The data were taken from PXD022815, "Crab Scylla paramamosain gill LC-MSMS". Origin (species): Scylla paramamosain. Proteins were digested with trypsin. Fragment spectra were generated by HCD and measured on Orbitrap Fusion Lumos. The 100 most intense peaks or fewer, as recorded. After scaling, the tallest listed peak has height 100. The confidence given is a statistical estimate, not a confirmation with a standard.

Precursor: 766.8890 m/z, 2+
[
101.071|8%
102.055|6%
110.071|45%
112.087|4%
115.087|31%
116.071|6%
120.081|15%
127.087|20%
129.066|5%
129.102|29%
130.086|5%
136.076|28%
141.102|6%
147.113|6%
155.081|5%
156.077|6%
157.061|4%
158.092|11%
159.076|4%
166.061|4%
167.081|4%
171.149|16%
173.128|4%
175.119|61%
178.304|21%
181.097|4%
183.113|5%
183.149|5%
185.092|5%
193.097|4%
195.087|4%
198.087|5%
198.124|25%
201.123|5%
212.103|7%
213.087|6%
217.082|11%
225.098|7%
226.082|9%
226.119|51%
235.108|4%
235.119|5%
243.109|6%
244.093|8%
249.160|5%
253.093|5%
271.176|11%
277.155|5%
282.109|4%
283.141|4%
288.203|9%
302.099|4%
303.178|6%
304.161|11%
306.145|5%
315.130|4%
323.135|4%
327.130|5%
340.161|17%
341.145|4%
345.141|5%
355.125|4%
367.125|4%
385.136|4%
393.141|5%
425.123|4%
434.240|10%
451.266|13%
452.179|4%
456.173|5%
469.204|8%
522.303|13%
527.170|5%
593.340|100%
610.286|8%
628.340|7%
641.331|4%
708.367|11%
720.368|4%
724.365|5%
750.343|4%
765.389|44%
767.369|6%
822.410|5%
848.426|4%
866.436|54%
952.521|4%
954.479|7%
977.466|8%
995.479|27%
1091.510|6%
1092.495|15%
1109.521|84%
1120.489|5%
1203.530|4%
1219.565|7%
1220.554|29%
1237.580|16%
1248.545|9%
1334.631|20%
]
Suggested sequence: VVPQNETGDAAYLR
Estimated confidence: confident, 99%
Alternatives: none
Modified residues: none
Elemental formula: C66H105N19O23
Monoisotopic mass: 1531.7631 Da
Explained intensity: 61%
Bond coverage: 11 of 13
Protein's organism: Scylla paramamosain
Residues the ladder does not order: T7-G8
Peak annotations:
  593.340 y5
  1109.521 y10
  175.119 y1
  866.436 y8
  226.119 int. PQ
  1220.554 y11-NH3
  136.076 imm(Y)
  995.479 y9
  198.124 int. PQ-CO
  1334.631 y12
  340.161 int. PQN
  1237.580 y11
  171.149 a2
  1092.495 y10-NH3
  522.303 y4
  451.266 y3
  708.367 y6
  158.092 y1-NH3
  271.176 y2-NH3
  434.240 y3-NH3
  288.203 y2
  226.082 int. NE-H2O
  977.466 y9-H2O
  244.093 int. NE
  610.286 y11-H2O^2
  101.071 imm(Q)
  469.204 int. PQNE
  1219.565 y11-H2O
  243.109 int. QN
  102.055 imm(E)
  1091.510 y10-H2O
  345.141 int. NET
  327.130 int. NET-H2O
  306.145 int. AAY
  249.160 int. YL-CO
  277.155 int. YL
  112.087 imm(R-NH3)
  235.108 int. AY
  315.130 int. GDAA
  159.076 int. TG
  848.426 y8-H2O